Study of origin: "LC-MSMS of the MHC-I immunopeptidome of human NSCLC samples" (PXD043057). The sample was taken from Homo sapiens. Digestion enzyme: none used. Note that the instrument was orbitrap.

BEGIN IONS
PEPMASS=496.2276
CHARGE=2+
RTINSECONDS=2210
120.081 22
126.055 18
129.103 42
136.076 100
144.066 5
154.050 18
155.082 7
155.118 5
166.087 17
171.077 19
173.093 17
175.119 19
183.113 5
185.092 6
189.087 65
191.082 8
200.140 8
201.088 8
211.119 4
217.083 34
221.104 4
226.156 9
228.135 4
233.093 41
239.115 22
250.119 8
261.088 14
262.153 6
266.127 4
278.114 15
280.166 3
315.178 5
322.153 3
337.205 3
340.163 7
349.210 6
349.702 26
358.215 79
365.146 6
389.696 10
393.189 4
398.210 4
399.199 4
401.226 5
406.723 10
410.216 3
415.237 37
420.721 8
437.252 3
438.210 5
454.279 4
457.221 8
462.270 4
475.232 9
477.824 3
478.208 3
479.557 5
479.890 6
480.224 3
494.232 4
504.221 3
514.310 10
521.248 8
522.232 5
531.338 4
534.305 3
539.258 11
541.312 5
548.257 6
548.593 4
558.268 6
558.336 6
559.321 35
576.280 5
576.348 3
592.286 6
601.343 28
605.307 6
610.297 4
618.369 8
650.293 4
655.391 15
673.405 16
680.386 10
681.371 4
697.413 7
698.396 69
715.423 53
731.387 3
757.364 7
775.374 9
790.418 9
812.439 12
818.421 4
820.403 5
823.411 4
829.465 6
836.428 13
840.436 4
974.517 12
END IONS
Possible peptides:
  SEAQTHTAF - 0.90
Formula: C42H62N12O16; Theoretical neutral mass: 990.4407 Da; Mass error: -0.0 ppm; Explained intensity: 14%; Protein: Junctional cadherin 5-associated protein (JCAD, Q9P266); Measured neutral mass: 990.441 Da
Matched peaks:
| m/z | ion |
|---|---|
| 120.08 | imm F |
| 166.09 | y1 |
| 189.09 | a2 |
| 217.08 | b2 |
| 457.22 | y4-H2O |
| 475.23 | y4 |
| 558.27 | y5-H2O |
| 576.28 | y5 |
| 757.36 | y7-H2O |
| 775.37 | y7 |